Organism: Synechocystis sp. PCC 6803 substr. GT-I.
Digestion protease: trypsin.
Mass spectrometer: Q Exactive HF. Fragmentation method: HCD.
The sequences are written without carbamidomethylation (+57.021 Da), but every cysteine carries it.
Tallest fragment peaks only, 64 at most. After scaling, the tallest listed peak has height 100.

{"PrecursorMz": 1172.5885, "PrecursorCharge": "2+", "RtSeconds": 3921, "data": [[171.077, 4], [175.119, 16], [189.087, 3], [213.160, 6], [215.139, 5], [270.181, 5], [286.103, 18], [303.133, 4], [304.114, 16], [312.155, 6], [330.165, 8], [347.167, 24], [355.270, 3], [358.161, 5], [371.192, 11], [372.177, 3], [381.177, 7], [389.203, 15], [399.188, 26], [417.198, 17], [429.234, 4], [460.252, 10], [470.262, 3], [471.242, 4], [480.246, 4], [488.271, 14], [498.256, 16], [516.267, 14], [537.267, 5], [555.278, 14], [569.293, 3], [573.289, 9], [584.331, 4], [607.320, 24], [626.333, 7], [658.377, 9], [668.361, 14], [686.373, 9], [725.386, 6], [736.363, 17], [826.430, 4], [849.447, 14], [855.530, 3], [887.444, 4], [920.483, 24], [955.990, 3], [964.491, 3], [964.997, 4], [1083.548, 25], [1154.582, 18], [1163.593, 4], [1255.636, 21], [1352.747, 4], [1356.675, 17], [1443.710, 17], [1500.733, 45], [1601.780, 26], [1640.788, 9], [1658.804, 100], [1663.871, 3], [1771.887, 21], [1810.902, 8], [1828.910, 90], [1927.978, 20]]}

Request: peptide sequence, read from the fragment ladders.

At charge 2+, a precursor m/z of 1172.5885 gives a neutral mass of 2343.162 Da.

The y series is read from the C-terminus and starts from water plus a proton (19.018):
y1 175.119: +156.101 = R
y3 347.167: +172.048 = tentatively D + G, order unknown
y4 460.252: +113.085 = L/I
y5 607.320: +147.068 = F
y6 736.363: +129.043 = E
y7 849.447: +113.084 = L/I
y8 920.483: +71.036 = A
y9 1083.548: +163.065 = Y
y10 1154.582: +71.034 = A
y11 1255.636: +101.054 = T
y12 1356.675: +101.039 = T
y13 1443.710: +87.035 = S
y14 1500.733: +57.023 = G
y15 1601.780: +101.047 = T
y16 1658.804: +57.024 = G
y17 1771.887: +113.083 = L/I
y18 1828.910: +57.023 = G
y19 1927.978: +99.068 = V
From the last y ion up to MH+: 416.19 = an unresolved gap

b series, read from the N-terminus, beginning at a proton (1.007):
b ion 304.114: +303.107 = an unresolved gap
b ion 417.198: +113.084 = L/I
b ion 516.267: +99.069 = V
b ion 573.289: +57.022 = G
b ion 686.373: +113.084 = L/I

So far the sequence reads {303.107}LVGLGTGSTTAYALEFL{172.048}R, with masses in place of the unread parts. Each L may be isoleucine.

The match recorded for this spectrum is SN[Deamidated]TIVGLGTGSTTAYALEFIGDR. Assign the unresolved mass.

SN[Deamidated]T accounts for the 303.107 gap (calc. 303.107).
GD accounts for the 172.048 gap (calc. 172.048).
Peptide mass: 2343.159 Da (calculated).

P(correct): 0.95
Fragment assignments:
171.077	internal ST-H2O
175.119	y1
189.087	internal ST
213.160	internal IV
215.139	internal TI
270.181	internal IVG
286.103	b3-H2O
304.114	b3
312.155	internal N[Deamidated]TI-H2O
330.165	internal N[Deamidated]TI
347.167	y3
389.203	a4
399.188	b4-H2O
417.198	b4
429.234	internal N[Deamidated]TIV
460.252	y4
488.271	a5
498.256	b5-H2O
516.267	b5
555.278	b6-H2O
573.289	b6
607.320	y5
658.377	a7
668.361	b7-H2O
686.373	b7
725.386	b8-H2O
736.363	y6
826.430	b9-H2O
849.447	y7
920.483	y8
964.491	y19^2+
964.997	y19^2+ M+1
1083.548	y9
1154.582	y10
1163.593	precursor-H2O^2+
1255.636	y11
1356.675	y12
1443.710	y13
1500.733	y14
1601.780	y15
1640.788	y16-H2O
1658.804	y16
1771.887	y17
1810.902	y18-H2O
1828.910	y18
1927.978	y19